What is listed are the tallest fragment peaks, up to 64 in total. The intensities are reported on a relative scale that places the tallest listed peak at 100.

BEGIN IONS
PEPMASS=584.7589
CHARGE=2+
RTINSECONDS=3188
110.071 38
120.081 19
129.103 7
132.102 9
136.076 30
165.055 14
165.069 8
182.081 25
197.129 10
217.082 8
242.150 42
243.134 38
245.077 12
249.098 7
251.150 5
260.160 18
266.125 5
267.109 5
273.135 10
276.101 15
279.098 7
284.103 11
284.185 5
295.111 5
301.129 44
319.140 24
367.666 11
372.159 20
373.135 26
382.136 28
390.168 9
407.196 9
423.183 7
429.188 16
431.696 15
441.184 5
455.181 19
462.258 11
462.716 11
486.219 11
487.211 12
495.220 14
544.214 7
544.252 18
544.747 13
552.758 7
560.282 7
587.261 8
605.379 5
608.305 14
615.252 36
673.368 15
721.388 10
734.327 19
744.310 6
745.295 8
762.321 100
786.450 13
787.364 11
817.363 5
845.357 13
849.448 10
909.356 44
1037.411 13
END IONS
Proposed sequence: YHQDAFM(+15.99)QL (confidence 99%)
PTMs: oxidation on M7 | Elemental formula: C52H73N13O16S | Theoretical neutral mass: 1167.5019 Da | Mass error: +1.2 ppm | Share of listed intensity explained: 57% | Cleavages seen: 7 of 8 | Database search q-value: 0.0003 | Taxon: Homo sapiens | Precursor neutral mass: 1167.503 Da | Order not shown by the fragments: Y1-H2
Annotation:
- y1 +L, 132.102
- y2 +Q, 260.160
- y3 +M(+15.99), 407.196
- b2 +YH, 301.129
- b3 +Q, 429.188
- b4 +D, 544.214
- b5 +A, 615.252
- b6 +F, 762.321
- b7 +M(+15.99), 909.356
- b7^2+, 455.181
- b8 +Q, 1037.411
- y2-H2O, 242.150
- y2-NH3, 243.134
- y3-NH3, 390.168
- b6-H2O, 744.310
- b6-NH3, 745.295
- b7-CH4SO, 845.357
- a2, 273.135
- a5, 587.261
- a6, 734.327
- precursor-CH4SO^2+, 552.758
- HQ internal, 266.125
- M(+15.99)Q internal, 276.101
- FM(+15.99) internal, 295.111
- H immonium, 110.071
- F immonium, 120.081
- Y immonium, 136.076
Likely also present: DEHLLIQHY, 2+, precursor 584.29. Ions: y1 182.081, b2 245.077, y2 319.140, b3 382.136, b4 495.220, y4 560.282, b5 608.305, y5 673.368, b6 721.388, y6 786.450, b7 849.448

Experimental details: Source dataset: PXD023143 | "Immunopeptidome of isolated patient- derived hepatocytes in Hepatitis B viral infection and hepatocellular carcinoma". The origin of the sample is Homo sapiens. Experimental condition: extract: HLA-I bound peptides (immunoprecipitation). The peptides were analyzed without enzymatic digestion. Which instrument and fragmentation? Orbitrap Fusion Lumos and HCD.